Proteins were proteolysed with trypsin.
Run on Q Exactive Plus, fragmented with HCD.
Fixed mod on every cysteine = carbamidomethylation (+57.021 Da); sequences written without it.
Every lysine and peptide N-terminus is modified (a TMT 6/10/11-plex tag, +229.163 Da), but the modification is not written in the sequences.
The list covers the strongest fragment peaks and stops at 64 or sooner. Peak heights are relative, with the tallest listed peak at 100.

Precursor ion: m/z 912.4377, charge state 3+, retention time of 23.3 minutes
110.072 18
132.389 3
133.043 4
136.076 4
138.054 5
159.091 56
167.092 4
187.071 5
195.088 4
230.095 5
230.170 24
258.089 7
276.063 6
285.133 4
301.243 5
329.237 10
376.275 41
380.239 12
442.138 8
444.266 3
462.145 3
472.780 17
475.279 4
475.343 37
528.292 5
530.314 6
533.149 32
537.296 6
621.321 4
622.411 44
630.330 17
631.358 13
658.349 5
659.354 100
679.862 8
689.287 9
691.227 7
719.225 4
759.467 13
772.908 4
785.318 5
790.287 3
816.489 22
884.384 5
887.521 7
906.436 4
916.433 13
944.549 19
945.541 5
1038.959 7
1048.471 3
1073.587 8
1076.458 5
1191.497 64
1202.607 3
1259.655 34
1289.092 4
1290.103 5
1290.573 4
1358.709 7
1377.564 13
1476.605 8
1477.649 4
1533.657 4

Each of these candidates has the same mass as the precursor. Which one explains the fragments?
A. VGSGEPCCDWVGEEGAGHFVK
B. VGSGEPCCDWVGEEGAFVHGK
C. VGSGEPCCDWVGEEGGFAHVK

It's A: VGSGEPCCDWVGEEGAGHFVK. Tally of matched b and y ions: 26 for A, 22 for B and 22 for C.

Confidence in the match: 0.99
Marked peaks: 110.072 = immonium H, 133.043 = immonium C(cam), 159.091 = immonium W, 167.092 = internal-GH-CO, 187.071 = internal-GE, 195.088 = internal-GH, 230.095 = internal-PC-CO, 230.170 = intact tag, 258.089 = internal-PC, 276.063 = internal-CD, 285.133 = internal-HF, 301.243 = a1, 329.237 = b1, 376.275 = y1, 380.239 = y4++, 444.266 = y6++, 462.145 = internal-CDW, 472.780 = y7++, 475.343 = y2, 528.292 = y8-H2O++, 530.314 = b4, 533.149 = internal-PCCD, 537.296 = y8++, 621.321 = y10-H2O++, 622.411 = y3, 630.330 = y10++, 631.358 = a5, 659.354 = b5, 679.862 = y11++, 719.225 = internal-PCCDW, 759.467 = y4, 772.908 = y12++, 816.489 = y5, 887.521 = y6, 906.436 = precursor-H2O+++, 916.433 = b7, 944.549 = y7, 1038.959 = y16++, 1048.471 = a8, 1073.587 = y8, 1076.458 = b8, 1191.497 = b9, 1259.655 = y10, 1358.709 = y11, 1377.564 = b10, 1533.657 = b12